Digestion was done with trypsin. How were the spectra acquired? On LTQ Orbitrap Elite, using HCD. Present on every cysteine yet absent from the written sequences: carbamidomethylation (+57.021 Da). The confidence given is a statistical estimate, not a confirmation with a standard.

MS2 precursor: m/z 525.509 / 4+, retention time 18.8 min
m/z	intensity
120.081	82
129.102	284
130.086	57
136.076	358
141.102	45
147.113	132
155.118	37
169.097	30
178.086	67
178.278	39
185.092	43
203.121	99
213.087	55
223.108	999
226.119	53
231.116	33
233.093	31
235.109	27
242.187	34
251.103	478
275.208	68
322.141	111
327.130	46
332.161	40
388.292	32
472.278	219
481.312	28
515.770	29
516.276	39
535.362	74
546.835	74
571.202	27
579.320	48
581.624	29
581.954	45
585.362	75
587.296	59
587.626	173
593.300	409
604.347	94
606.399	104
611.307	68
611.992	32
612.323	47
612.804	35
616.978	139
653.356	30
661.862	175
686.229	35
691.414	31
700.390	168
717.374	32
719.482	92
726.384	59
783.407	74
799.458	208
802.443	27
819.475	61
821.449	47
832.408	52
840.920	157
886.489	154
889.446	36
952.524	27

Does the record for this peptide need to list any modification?
No, nothing to report.

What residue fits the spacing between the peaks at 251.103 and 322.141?
Taking the difference yields 71.038, in agreement with alanine (A), residue mass 71.037.

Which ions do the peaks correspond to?
147.113 y(1) +K; 275.208 y(2) +K; 388.292 y(3) +L; 535.362 y(4) +F; 606.399 y(5) +A; 719.482 y(6) +L; 481.312 y(8)++ +NK; 546.835 y(9)++ +M; 604.347 y(10)++ +D; 661.862 y(11)++ +D; 726.384 y(12)++ +E; 783.407 y(13)++ +N; 840.920 y(14)++ +D; 889.446 y(15)++ +P; 593.300 y(15)+++; 616.978 y(16)+++ +A; 251.103 b(2) +SY; 322.141 b(3) +A; 129.102 y(1)-H2O; 130.086 y(1)-NH3; 653.356 y(11)-NH3++; 717.374 y(12)-H2O++; 832.408 y(14)-NH3++; 233.093 b(2)-H2O; 223.108 a(2); 141.102 AP-CO internal; 169.097 AP internal; 185.092 PD-CO internal; 213.087 PD internal; 235.109 YA internal; 242.187 KL internal; 327.130 PDN internal; 332.161 YAP internal; 571.202 PDNED internal; 686.229 PDNEDD internal; 120.081 immonium F; 136.076 immonium Y

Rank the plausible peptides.
SYAPDNEDDMNKLAFLKK
Estimated confidence: 99%
Close rivals: none in contention
Likely also present: YSVDIPLDK/2 at m/z 525.28, with 472.278 y(4); 585.362 y(5); 700.390 y(6); 799.458 y(7); 886.489 y(8)